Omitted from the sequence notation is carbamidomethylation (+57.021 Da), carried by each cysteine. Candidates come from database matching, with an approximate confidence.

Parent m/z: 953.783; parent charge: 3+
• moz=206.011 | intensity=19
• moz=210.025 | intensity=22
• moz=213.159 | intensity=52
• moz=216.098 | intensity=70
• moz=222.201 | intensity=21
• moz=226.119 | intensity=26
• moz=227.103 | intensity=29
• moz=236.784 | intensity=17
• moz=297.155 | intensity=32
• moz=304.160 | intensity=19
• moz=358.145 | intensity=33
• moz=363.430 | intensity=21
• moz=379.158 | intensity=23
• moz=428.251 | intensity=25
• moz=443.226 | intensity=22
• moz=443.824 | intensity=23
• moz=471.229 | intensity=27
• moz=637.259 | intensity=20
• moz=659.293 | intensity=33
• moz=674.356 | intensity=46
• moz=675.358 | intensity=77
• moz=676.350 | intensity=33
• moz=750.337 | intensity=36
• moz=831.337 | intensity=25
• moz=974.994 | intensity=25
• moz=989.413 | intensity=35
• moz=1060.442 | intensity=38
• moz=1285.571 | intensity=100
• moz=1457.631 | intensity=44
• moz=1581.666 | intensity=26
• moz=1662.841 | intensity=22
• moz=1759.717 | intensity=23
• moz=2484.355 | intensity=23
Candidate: LVSQYGQASVNAALGDPQASAGDM[Oxidation]AHER
Chance of being right: 90%
PTMs: oxidation on M24
Elemental formula: C118H187N37O44S
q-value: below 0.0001
Measured neutral mass: 2858.327 Da
Peak assignments: b2 at 213.159, internal SAG at 216.098, internal PQA at 297.155, y2 at 304.160, y6-NH3^2 at 379.158, b4 at 428.251, y5 at 659.293, y7 at 831.337, y9 at 989.413, y10 at 1060.442, y12 at 1285.571, y14 at 1457.631

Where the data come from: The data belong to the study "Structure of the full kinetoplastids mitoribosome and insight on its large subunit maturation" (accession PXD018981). Species listed for the study: Leishmania tarentolae and Trypanosoma cruzi cruzi. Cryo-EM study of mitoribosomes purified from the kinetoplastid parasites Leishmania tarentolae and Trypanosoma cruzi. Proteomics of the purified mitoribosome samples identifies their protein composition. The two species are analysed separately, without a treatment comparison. Digest: trypsin. Instrument | Q Exactive.